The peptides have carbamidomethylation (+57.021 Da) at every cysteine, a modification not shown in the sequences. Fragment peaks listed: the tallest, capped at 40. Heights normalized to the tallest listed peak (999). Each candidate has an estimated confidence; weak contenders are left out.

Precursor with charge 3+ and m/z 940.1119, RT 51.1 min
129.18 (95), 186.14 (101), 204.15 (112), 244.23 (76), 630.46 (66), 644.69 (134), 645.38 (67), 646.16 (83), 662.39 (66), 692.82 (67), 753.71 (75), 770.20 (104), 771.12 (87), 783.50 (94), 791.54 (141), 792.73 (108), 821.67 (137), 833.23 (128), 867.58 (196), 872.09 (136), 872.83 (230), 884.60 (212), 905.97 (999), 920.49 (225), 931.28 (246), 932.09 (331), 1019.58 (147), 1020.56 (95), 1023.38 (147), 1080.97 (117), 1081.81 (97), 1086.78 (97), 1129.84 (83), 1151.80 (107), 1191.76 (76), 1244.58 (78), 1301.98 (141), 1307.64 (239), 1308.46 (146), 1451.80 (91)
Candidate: TDDGQEQVLVKDDSPTAVEEASVEEK
Reliability: fairly confident, 90%
Chemical formula: C116H188N30O51
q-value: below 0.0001
Precursor neutral mass: 2817.314 Da
Annotated peaks:
- y1-18, 129.18
- b6, 646.16
- y6, 662.39
- y7, 791.54
- y16(2+), 867.58
- y8, 920.49
- y9, 1019.58
- y9 13C, 1020.56
- y19(2+), 1023.38
- y21(2+), 1151.80
- y11, 1191.76
- y23(2+), 1244.58
- y24(2+), 1301.98

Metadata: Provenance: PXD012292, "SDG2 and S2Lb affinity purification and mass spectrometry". Biological source: Arabidopsis thaliana. Conditions of this sample: material: seedlings; time: 10 days old. Digestion was done with trypsin. MS/MS acquired on Orbitrap Fusion. Fragments were measured at unit resolution, so match them within 0.5 m/z.